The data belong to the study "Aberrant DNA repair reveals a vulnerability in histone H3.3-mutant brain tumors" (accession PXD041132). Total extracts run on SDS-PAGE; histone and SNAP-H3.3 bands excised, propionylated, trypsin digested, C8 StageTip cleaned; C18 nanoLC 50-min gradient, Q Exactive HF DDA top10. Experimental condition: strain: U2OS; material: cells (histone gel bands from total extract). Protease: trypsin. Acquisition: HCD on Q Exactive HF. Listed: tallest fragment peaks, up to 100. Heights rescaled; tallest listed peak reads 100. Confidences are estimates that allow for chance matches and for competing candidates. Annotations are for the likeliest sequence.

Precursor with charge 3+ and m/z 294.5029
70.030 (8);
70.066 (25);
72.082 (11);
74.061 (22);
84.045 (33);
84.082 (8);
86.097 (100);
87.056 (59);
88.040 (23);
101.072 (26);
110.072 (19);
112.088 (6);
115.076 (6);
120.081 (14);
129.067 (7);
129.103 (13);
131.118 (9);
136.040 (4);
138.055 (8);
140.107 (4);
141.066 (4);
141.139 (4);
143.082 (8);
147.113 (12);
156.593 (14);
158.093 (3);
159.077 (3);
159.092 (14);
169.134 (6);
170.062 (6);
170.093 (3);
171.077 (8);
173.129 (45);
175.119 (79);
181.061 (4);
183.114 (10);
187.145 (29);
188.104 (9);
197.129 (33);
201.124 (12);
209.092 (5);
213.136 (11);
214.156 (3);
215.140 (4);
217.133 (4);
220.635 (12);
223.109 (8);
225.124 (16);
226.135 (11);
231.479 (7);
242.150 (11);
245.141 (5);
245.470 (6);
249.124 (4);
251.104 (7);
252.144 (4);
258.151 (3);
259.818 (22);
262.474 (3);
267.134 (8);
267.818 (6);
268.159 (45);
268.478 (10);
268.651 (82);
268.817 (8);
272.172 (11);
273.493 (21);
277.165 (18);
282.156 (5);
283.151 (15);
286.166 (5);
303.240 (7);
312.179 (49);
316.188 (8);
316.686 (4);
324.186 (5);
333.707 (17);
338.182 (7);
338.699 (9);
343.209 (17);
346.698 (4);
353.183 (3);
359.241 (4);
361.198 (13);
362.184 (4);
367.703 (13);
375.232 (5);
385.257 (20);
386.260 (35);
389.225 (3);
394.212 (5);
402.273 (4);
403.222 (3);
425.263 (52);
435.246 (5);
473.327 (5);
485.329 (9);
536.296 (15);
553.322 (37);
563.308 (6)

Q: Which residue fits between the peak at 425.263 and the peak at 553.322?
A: Observed 128.059, residue mass 128.059, matched to glutamine (Q).

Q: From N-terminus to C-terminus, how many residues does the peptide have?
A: Its length is 7 residues.

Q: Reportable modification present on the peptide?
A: No.

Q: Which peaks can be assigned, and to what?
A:
175.119 → y1 +R
312.179 → y2 +H
156.593 → y2++
425.263 → y3 +L
213.136 → y3++
553.322 → y4 +Q
277.165 → y4++
333.707 → y5++ +L
158.093 → y1-NH3
536.296 → y4-NH3
268.651 → y4-NH3++
87.056 → a1
188.104 → a2
74.061 → imm(T)
84.045 → imm(Q-NH3)
86.097 → imm(L/I)
101.072 → imm(Q)
110.072 → imm(H)
112.088 → imm(R-NH3)

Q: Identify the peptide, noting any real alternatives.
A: NTLQLHR, secure